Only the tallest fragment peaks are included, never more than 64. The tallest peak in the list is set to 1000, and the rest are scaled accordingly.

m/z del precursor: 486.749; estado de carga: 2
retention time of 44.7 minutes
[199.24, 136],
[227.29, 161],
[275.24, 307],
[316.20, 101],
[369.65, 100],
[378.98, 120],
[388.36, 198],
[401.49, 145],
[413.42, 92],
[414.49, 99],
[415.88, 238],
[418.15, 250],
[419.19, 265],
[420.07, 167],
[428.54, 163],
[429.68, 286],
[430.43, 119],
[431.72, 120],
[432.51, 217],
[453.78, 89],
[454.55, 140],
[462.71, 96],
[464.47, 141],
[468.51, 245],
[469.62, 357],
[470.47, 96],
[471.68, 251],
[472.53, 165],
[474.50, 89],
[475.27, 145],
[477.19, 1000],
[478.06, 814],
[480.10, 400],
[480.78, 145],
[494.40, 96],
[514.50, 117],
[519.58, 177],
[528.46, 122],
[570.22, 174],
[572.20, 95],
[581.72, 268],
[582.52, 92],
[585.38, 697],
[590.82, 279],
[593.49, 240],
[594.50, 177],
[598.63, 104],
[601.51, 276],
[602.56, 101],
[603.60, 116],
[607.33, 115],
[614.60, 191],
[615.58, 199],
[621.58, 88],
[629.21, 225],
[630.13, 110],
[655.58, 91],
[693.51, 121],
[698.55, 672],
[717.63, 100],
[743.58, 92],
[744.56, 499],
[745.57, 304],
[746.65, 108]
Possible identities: {"NC(cam)IGDFLK(+6)": "98%"}
Molecular formula: C36[13C]6H67N11O13S
Share of listed intensity explained: 15%
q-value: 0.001
Organism: Homo sapiens
Stretches of unproven order: N1-C2, F6-K8
Fragment ions: 275.24 -> b2; 388.36 -> b3; 413.42 -> y3; 528.46 -> y4; 585.38 -> y5; 698.55 -> y6

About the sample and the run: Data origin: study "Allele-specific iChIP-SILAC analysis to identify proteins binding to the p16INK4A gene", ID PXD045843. The sample was obtained from Homo sapiens. Insertional ChIP (iChIP) was used to identify proteins binding to the p16INK4A gene in the human colon cancer cell line HCT116. A LexA-binding element was knocked into the p16INK4A promoter, a 3xFLAG-tagged LexA DNA-binding domain was expressed, and heavy and light SILAC-labelled cells were mixed, immunoprecipitated with anti-FLAG and analysed by LC-MS/MS. Sample conditions: strain: HCT116; material: cells; treatment: anti-FLAG immunoprecipitation (iChIP of p16INK4A locus). Digestion enzyme: trypsin. MS/MS on LTQ Orbitrap Velos, fragmentation by CID. Fragment masses are of low resolution, good to about 0.5 m/z.